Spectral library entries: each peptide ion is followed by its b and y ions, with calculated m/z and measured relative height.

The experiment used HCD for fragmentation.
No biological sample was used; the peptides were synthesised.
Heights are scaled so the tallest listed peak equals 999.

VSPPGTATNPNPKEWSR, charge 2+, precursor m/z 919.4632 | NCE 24
(610.3195,10) b7;(777.8866,20) y14^2+;(802.4206,20) y6;(825.4101,20) b9;(826.4130,999) y15^2+
(869.9290,60) y16^2+;(1013.5163,40) y8;(1127.5592,10) y9;(1228.6069,10) y10;(1299.6440,10) y11
(1457.7131,10) y13;(1554.7660,30) y14

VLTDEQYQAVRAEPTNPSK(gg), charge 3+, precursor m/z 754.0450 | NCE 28
(213.1598,470) b2;(261.1557,330) y1;(314.2074,80) b3;(348.1878,90) y2;(429.2344,30) b4
(445.2405,999) y3;(557.2860,40) y9^2+;(558.2770,20) b5;(559.2834,100) y4;(606.8202,20) y10^2+
(642.3387,50) y11^2+;(652.3357,10) b11^2+;(660.3311,10) y5;(686.3356,20) b6;(706.3680,50) y12^2+
(752.3755,20) b13^2+;(757.3839,360) y6;(787.8997,120) y13^2+;(849.3989,20) b7;(851.9290,80) y14^2+
(886.4265,30) y7;(908.4472,30) b16^2+;(916.4503,90) y15^2+;(957.4636,30) y8;(973.9637,130) y16^2+
(977.4575,10) b8;(1024.4875,450) y17^2+;(1048.4945,10) b9;(1081.0297,50) y18^2+;(1113.5647,70) y9
(1212.6332,20) y10;(1283.6703,40) y11;(1411.7288,30) y12;(1574.7921,10) y13

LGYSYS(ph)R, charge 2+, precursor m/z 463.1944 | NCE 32
(171.1128,999) b2;(175.1190,689) y1;(334.1761,70) b3;(342.1173,70) y2;(378.1416,80) y5^2+
(592.2126,470) y4;(755.2760,190) y5;(812.2975,789) y6

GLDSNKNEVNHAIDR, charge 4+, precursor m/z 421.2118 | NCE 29
(171.1128,190) b2;(175.1190,190) y1;(286.1397,30) b3;(290.1459,40) y2;(306.1666,230) y5^2+
(363.1881,110) y6^2+;(399.2108,30) y10^3+;(403.2299,270) y3;(412.7223,100) y7^2+;(437.2251,100) y11^3+
(466.2358,330) y12^3+;(474.2671,480) y4;(477.2436,80) y8^2+;(487.2147,50) b5;(504.5781,999) y13^3+
(534.2651,220) y9^2+;(598.3126,160) y10^2+;(611.3260,160) y5;(655.3340,70) y11^2+;(725.3689,160) y6
(824.4373,30) y7;(953.4799,10) y8;(1067.5228,20) y9

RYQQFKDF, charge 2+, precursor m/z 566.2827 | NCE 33
(166.0863,110) y1;(281.1132,180) y2;(288.6481,20) b4^2+;(320.1717,70) b2;(409.2082,130) y3
(426.2298,20) b6^2+;(448.2303,260) b3;(483.7432,999) b7^2+;(556.2766,20) y4;(576.2889,739) b4
(723.3573,919) b5;(851.4523,340) b6;(966.4792,60) b7

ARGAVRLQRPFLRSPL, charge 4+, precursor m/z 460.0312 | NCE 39
(132.1019,799) y1;(178.6057,29) b4^2+;(228.1455,143) b2;(229.1547,999) y2;(285.1670,171) b3
(306.1904,657) b6^2+;(316.1867,114) y3;(336.8773,342) b9^3+;(356.2041,913) b4;(362.7325,171) b7^2+
(366.7238,57) y6^2+;(369.2282,57) b10^3+;(415.2502,143) y7^2+;(418.2510,342) b11^3+;(426.7617,571) b8^2+
(455.2725,371) b5;(455.9457,228) b12^3+;(461.6175,342) y11^3+;(472.2878,628) y4;(493.3007,599) y8^2+
(494.6403,228) y12^3+;(504.8123,86) b9^2+;(507.9794,171) b13^3+;(537.3265,742) y14^3+;(557.3300,514) y9^2+
(569.3410,114) b15^3+;(585.3719,457) y5;(613.8720,599) y10^2+;(626.8729,143) b11^2+;(683.4149,485) b12^2+
(732.4403,314) y6;(829.4930,542) y7